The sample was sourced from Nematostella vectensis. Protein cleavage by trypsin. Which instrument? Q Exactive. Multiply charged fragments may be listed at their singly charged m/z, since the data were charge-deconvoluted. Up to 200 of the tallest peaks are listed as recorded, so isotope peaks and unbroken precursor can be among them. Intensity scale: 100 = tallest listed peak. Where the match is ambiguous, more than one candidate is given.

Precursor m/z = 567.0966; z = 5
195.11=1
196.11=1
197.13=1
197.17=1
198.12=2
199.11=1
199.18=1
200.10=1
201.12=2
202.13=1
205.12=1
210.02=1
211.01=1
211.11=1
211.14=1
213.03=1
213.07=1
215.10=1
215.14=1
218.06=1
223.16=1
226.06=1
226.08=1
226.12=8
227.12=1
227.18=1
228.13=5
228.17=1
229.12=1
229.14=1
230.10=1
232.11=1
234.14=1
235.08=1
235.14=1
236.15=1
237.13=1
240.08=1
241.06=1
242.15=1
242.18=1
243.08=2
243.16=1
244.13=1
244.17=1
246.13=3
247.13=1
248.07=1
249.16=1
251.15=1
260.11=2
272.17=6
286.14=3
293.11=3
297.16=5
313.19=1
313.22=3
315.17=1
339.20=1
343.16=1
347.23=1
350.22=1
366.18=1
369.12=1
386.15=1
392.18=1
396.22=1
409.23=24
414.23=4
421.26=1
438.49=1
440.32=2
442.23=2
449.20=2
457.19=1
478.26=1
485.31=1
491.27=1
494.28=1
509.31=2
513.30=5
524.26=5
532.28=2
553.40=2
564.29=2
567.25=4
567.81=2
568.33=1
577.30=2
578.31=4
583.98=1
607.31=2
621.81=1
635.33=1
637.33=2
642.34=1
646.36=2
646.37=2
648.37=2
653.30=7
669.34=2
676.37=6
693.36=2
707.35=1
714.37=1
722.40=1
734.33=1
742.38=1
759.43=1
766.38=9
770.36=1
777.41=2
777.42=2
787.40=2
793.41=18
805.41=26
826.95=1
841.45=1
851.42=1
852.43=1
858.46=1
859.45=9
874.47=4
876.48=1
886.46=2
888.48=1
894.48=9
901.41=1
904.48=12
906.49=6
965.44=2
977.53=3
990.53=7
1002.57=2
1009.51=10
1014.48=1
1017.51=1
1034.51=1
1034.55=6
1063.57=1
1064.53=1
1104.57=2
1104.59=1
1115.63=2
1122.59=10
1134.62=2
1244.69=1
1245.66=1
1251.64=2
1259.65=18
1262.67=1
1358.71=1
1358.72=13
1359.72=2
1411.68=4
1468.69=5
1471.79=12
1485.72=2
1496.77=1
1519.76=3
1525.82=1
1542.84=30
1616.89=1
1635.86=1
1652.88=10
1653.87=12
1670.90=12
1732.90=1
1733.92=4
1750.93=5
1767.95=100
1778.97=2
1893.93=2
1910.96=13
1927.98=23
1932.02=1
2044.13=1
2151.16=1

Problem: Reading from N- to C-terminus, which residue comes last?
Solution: Arginine, symbol R.

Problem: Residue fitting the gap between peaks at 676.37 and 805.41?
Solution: The step is 129.04; glutamate (E) has residue mass 129.04 and matches it.

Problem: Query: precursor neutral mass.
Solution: 2830.447 Da, from (m/z − 1.00728) × 5.

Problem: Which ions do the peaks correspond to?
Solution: 272.17 [y2 +PR], 409.23 [y3 +H], 205.12 [y3^2], 524.26 [y4 +D], 653.30 [y5 +E], 766.38 [y6 +L], 894.48 [y7 +K], 1009.51 [y8 +D], 1122.59 [y9 +L], 1259.65 [y10 +H], 1358.72 [y11 +V], 1471.79 [y12 +L], 491.27 [y12^3], 1542.84 [y13 +A], 1670.90 [y14 +Q], 1767.95 [y15 +P], 1927.98 [y16 +C[Carbamidomethyl]], 228.17 [b2 +VK], 414.23 [b4 +GE], 513.30 [b5 +V], 676.37 [b6 +Y], 805.41 [b7 +E], 904.48 [b8 +V], 876.48 [y7-H2O], 1104.57 [y9-H2O], 621.81 [y10-NH3^2], 1525.82 [y13-NH3], 1652.88 [y14-H2O], 1653.87 [y14-NH3], 826.95 [y14-H2O^2], 1750.93 [y15-NH3], 1910.96 [y16-NH3], 211.14 [b2-NH3], 396.22 [b4-H2O], 199.11 [b4-NH3^2], 787.40 [b7-H2O], 485.31 [a5], 648.37 [a6], 777.41 [a7], 198.12 [PQ-CO internal], 200.10 [QA internal], 201.12 [EV-CO internal], 211.11 [EV-H2O internal], 223.16 [HL-CO internal], 226.12 [PQ internal], 229.12 [EV internal], 232.11 [VC[Carbamidomethyl]-CO internal], 237.13 [VH internal], 242.18 [KL internal], 244.13 [DK internal], 251.15 [HL internal], 260.11 [VC[Carbamidomethyl] internal], 286.14 [GEV internal], 293.11 [YE internal], 297.16 [PQA internal], 313.19 [QAL internal], 350.22 [LVH internal], 366.18 [HLD internal], 386.15 [C[Carbamidomethyl]PQ internal], 421.26 [ALVH internal], 449.20 [GEVY internal], 457.19 [C[Carbamidomethyl]PQA internal], 494.28 [HLDK internal], 509.31 [PQALV internal], 646.37 [PQALVH internal], 202.13 [EV-CO internal 13C], 227.12 [PQ internal 13C], 1359.72 [y11 13C]

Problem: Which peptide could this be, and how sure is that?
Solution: VKGEVYEVC[Carbamidomethyl]PQALVHLDKLEDHPR (near certain)

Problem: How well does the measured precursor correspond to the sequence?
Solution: Computed m/z 567.0960, giving +1.1 ppm error.

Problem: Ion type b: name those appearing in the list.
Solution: b2, b4, b5, b6, b7 and b8.